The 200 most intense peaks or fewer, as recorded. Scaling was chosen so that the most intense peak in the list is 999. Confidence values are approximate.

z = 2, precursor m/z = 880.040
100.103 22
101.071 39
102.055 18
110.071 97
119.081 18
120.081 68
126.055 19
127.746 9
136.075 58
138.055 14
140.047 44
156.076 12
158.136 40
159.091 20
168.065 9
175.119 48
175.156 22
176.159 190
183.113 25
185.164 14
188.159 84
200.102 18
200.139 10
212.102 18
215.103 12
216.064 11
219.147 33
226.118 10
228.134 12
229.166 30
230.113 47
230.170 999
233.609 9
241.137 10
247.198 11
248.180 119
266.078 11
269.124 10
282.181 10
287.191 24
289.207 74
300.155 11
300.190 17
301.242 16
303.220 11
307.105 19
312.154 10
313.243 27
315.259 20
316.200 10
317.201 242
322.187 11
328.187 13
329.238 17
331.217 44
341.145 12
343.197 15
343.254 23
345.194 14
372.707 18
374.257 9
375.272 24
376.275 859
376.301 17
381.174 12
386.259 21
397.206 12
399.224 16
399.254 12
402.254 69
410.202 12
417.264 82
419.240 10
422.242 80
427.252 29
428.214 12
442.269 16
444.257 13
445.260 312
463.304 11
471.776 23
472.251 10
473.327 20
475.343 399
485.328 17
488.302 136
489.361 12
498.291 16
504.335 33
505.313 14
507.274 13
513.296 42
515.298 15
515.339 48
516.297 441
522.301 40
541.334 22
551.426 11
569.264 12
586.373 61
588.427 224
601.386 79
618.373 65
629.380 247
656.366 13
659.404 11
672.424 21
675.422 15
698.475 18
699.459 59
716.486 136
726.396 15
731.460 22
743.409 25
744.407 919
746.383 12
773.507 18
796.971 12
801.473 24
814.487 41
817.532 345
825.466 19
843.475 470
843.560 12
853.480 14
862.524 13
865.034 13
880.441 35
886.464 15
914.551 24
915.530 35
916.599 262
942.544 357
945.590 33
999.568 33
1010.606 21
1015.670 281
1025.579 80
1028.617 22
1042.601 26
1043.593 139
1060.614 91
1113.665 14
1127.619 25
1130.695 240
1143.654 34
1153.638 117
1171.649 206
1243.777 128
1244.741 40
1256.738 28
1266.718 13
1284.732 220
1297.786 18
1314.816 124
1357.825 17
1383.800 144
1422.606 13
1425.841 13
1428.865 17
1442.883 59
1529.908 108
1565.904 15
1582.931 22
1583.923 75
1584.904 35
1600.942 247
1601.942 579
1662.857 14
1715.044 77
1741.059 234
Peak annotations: 376.275 y1 +K(tmt); 475.343 y2 +V; 588.427 y3 +I; 716.486 y4 +Q; 817.532 y5 +T; 916.599 y6 +V; 1015.670 y7 +V; 1130.695 y8 +D; 1243.777 y9 +I; 1314.816 y10 +A; 1442.883 y11 +Q; 317.201 b1 +(tmt)-S; 445.260 b2 +Q; 516.297 b3 +A; 629.380 b4 +I; 744.407 b5 +D; 843.475 b6 +V; 942.544 b7 +V; 1043.593 b8 +T; 1171.649 b9 +Q; 1284.732 b10 +I; 1383.800 b11 +V; 698.475 y4-H2O; 699.459 y4-NH3; 1113.665 y8-NH3; 1297.786 y10-NH3; 1425.841 y11-NH3; 427.252 b2-H2O; 498.291 b3-H2O; 726.396 b5-H2O; 825.466 b6-H2O; 1025.579 b8-H2O; 1153.638 b9-H2O; 1266.718 b10-H2O; 289.207 a1; 417.264 a2; 488.302 a3; 601.386 a4; 914.551 a7; 1143.654 a9; 1256.738 a10; 200.102 internal QA; 212.102 internal TQ-H2O; 215.103 internal DV; 230.113 internal TQ; 282.181 internal VVT-H2O; 300.155 internal AID; 300.190 internal VVT; 328.187 internal IDV; 343.197 internal TQI; 399.224 internal AIDV; 428.214 internal QAID; 101.071 Q immonium; 230.170 cleaved tag
Peptide call: (tmt)-SQAIDVVTQIVK(tmt) (secure)
PTMs: a TMT 6/10/11-plex tag on the N-terminus and a TMT 6/10/11-plex tag on K12
Chemical formula: C73[13C]8H141N17[15N]2O23
Calculated mass: 1758.0657 Da
Intensity explained: 68%
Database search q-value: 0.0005
From protein: VWFA domain-containing protein (NEMVEDRAFT_v1g207953, A7S7E3)
Observed mass: 1758.065 Da

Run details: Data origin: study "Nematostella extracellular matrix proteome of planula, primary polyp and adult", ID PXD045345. Taxon: Nematostella vectensis. Sample conditions: material: decellularized mesoglea (extracellular matrix). The enzyme used for digestion was trypsin. MS/MS acquired on Q Exactive.